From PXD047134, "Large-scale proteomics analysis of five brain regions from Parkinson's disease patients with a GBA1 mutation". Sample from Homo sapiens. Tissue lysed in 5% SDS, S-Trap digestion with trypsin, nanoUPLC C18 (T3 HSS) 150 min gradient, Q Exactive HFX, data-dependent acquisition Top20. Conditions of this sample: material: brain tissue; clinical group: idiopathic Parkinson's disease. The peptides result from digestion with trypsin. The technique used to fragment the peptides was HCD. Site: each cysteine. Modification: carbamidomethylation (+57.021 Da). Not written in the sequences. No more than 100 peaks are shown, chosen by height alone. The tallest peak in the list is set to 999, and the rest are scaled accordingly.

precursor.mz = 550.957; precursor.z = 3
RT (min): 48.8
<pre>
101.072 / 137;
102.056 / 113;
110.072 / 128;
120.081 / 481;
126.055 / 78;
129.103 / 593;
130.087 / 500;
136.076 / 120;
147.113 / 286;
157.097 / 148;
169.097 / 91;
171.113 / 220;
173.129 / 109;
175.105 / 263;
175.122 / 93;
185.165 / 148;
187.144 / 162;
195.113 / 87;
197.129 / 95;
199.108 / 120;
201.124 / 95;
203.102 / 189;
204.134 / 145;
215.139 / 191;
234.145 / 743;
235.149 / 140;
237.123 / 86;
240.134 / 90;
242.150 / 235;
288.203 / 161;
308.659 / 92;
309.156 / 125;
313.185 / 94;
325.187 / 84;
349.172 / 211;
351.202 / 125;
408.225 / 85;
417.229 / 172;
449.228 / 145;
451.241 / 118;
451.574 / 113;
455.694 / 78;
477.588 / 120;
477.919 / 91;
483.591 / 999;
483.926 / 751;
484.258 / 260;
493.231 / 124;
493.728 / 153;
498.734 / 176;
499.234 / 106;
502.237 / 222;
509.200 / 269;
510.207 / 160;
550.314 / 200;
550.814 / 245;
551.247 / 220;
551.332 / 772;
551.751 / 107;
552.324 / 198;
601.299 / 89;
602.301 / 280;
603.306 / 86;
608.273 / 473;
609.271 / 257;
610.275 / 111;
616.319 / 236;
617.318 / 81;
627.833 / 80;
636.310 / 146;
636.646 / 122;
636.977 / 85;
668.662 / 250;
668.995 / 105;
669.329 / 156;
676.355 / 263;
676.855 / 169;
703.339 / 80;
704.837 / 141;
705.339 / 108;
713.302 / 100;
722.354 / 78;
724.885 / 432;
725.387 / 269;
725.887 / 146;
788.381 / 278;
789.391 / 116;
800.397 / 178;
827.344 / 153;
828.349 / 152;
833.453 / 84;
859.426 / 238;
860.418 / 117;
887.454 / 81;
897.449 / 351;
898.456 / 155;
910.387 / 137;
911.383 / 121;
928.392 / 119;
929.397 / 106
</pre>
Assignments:
101.072  Imm-Q
129.103  y1-H2O
130.087  y1-NH3
147.113  y1
175.105  a2
203.102  b2
204.134  y2
308.659  y6++
417.229  b8-H2O++
449.228  y9++
451.241  y13+++
451.574  y13+++ isotope
483.591  y14+++
483.926  y14+++ isotope
484.258  y14+++ 2nd isotope
502.237  y5-NH3
616.319  y6
617.318  y6 isotope
627.833  y12++
676.355  y13++
676.855  y13++ isotope
703.339  y7
724.885  y14++
725.387  y14++ isotope
725.887  y14++ 2nd isotope
800.397  y8
833.453  b8-H2O
897.449  y9
898.456  y9 isotope
Top hit: TTPPTQKPPSPPMSGK - 99%
Calculated mass: 1649.8447 Da
Share of listed intensity explained: 39%
Cleavages seen: 9 of 15
Protein's organism: Homo sapiens
Precursor neutral mass: 1649.849 Da